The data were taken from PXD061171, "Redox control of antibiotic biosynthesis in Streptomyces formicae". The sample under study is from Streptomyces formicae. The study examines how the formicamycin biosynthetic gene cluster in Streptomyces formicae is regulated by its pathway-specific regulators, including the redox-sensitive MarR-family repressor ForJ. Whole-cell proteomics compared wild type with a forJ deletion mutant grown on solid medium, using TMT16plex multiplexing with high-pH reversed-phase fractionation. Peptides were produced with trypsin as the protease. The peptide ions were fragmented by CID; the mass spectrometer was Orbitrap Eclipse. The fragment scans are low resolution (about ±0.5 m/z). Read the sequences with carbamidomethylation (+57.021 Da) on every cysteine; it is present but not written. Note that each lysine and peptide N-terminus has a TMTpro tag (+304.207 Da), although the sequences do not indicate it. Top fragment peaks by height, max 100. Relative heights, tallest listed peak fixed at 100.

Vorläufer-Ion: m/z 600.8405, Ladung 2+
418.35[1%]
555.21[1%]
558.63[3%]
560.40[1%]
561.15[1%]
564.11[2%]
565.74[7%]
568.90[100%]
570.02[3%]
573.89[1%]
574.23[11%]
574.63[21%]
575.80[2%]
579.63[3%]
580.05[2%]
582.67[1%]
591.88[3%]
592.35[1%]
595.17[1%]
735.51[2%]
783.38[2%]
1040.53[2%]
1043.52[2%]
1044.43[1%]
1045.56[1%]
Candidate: IAVM[Oxidation]YAGR, tentative; or LAVM[Oxidation]YAGR, tentative
Measured neutral mass: 1199.666 Da
Assignments for the first candidate: 783.38: y7 | 591.88: p-H2O++